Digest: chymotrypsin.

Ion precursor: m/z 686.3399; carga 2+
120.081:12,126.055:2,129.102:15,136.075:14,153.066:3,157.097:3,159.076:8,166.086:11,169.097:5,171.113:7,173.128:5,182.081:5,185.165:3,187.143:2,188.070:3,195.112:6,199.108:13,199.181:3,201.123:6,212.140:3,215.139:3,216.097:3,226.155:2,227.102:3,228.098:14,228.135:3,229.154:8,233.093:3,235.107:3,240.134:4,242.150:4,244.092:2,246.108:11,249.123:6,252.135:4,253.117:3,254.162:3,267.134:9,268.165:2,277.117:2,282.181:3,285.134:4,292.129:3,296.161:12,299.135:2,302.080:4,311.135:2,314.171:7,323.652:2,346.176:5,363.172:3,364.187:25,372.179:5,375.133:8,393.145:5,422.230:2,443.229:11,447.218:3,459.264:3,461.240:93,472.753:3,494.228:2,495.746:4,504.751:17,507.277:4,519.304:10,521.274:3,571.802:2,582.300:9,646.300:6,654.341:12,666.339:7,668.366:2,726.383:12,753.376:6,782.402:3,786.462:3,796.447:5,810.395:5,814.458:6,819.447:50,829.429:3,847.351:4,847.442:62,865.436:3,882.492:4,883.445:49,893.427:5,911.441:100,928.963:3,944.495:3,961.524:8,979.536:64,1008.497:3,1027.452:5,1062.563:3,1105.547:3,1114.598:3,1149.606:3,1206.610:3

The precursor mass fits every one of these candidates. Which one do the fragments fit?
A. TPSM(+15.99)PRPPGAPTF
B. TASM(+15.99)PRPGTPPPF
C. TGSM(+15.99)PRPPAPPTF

Choice C, TGSM(+15.99)PRPPAPPTF. Counting the matched b and y ions gives 8 for A, 2 for B and 17 for C.

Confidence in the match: firm
Assignments:
  120.081 imm F
  159.076 b2
  166.086 y1
  169.097 PA internal
  171.113 PT-CO internal
  195.112 PP internal
  199.108 PT internal
  228.098 b3-H2O
  246.108 b3
  249.123 y2-H2O
  254.162 PR internal
  267.134 y2
  296.161 PPT internal
  323.652 b6 2+
  346.176 y3-H2O
  363.172 b7-H2O 2+
  364.187 y3
  372.179 b7 2+
  375.133 b4-H2O
  393.145 b4
  443.229 y4-H2O
  447.218 b9-H2O 2+
  461.240 y4
  495.746 b10-H2O 2+
  504.751 b10 2+
  519.304 PRPPA internal
  582.300 b6-CH4SO
  646.300 b6
  654.341 precursor-CH4SO 2+
  726.383 y7
  847.442 b9-CH4SO
  882.492 y8
  883.445 a9
  893.427 b9-H2O
  911.441 b9
  944.495 b10-CH4SO
  961.524 y9-H2O
  979.536 y9
  1008.497 b10
  1105.547 b11
  1149.606 y11-CH4SO